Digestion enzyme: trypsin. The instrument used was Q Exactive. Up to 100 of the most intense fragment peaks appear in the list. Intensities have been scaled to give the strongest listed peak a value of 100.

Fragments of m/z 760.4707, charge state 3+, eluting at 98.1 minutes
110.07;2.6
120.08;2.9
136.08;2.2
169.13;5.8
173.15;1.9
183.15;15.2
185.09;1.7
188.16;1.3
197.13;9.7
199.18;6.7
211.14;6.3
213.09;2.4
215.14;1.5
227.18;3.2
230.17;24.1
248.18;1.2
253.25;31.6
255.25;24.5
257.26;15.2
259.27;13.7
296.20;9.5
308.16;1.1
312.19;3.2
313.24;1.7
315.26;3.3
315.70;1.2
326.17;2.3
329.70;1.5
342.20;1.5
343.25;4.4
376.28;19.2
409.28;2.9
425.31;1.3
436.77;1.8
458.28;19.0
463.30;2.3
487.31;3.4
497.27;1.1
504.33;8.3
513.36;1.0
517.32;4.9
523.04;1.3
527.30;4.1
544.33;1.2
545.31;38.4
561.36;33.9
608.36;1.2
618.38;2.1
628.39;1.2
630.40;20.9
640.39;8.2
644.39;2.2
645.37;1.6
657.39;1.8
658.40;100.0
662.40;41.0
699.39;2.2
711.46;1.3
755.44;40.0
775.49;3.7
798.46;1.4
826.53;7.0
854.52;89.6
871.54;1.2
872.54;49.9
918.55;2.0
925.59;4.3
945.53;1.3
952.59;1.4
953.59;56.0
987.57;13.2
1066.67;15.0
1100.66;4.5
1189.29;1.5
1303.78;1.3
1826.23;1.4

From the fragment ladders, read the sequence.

The precursor sits at m/z 760.4707 with charge 3+, so the neutral mass is 2278.390 Da.

y series, C-terminal residue first, counted from water plus a proton (19.018):
y1 376.28: +357.26 = K(+229.16)
y2 504.33: +128.05 = Q
y3 561.36: +57.03 = G
y4 662.40: +101.04 = T
y5 775.49: +113.09 = L/I
y6 872.54: +97.05 = P
y7 987.57: +115.03 = D
y8 1100.66: +113.09 = L/I
MH+ minus the last y ion: 1178.74 = an unassigned stretch

The b ladder begins at 1.007 (a proton) and is read from the N-terminus:
b1 343.25: +342.24 = L/I with the terminal +229.16
b2 458.28: +115.03 = D
b3 545.31: +87.03 = S
b4 658.40: +113.09 = L/I
b5 755.44: +97.04 = P
b6 854.52: +99.08 = V
b7 953.59: +99.07 = V
b8 1066.67: +113.08 = L/I

Joining the ladders at b 1066.67 and y 1100.66: 113.07 = L/I

The peptide assignment is [TMT6plex]-LDSIPVVLIIDPITGQK[TMT6plex], for which the calculated mass is 2278.392 Da. These steps cannot tell L from I.

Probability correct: 0.99
Peaks accounted for: 376.28 (y1); 504.33 (y2); 561.36 (y3); 662.40 (y4); 775.49 (y5); 872.54 (y6); 436.77 (y6++); 987.57 (y7); 1100.66 (y8); 343.25 (b1); 458.28 (b2); 545.31 (b3); 658.40 (b4); 755.44 (b5); 854.52 (b6); 953.59 (b7); 1066.67 (b8); 487.31 (y2-NH3); 544.33 (y3-NH3); 644.39 (y4-H2O); 645.37 (y4-NH3); 527.30 (b3-H2O); 640.39 (b4-H2O); 315.26 (a1); 517.32 (a3); 630.40 (a4); 826.53 (a6); 925.59 (a7); 169.13 (internal PV-CO); 183.15 (internal IP-CO); 185.09 (internal DP-CO); 197.13 (internal PV); 199.18 (internal LI-CO); 211.14 (internal IP); 213.09 (internal DP); 215.14 (internal IT); 227.18 (internal LI); 296.20 (internal PVV); 312.19 (internal PIT); 326.17 (internal IDP); 342.20 (internal IID); 409.28 (internal IPVV); 425.31 (internal VVLI); 497.27 (internal PITGQ); 230.17 (intact tag)